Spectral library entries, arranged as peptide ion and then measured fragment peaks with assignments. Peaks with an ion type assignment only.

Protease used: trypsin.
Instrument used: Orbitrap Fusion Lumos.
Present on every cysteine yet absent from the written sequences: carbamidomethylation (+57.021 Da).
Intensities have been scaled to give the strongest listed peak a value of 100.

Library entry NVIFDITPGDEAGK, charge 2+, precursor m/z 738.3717
120.081 5 imm(F)
129.102 1 y1-H2O
147.113 2 y1
186.123 79 a2
199.107 1 TP internal
204.134 4 y2
214.118 65 b2
233.165 6 IF-CO internal
261.158 4 IF internal
270.109 6 PGD internal
275.171 5 y3
309.193 3 b3-H2O
310.176 2 b3-NH3
327.202 25 b3
330.167 2 DIT internal
371.154 4 TPGD internal
376.186 13 IFD internal
386.201 4 y4-H2O
399.151 6 PGDE internal
404.213 9 y4
470.185 10 PGDEA internal
477.235 3 FDIT internal
519.243 2 y5
527.207 2 PGDEAG internal
576.259 4 y6
589.295 2 b5
655.304 10 y7-H2O
673.314 100 y7
756.352 4 y8-H2O
774.361 35 y8
887.447 14 y9
984.469 1 y10-H2O
1002.471 21 y10
1131.528 1 y11-H2O
1149.539 31 y11
1262.626 11 y12
Posterior probability: 0.99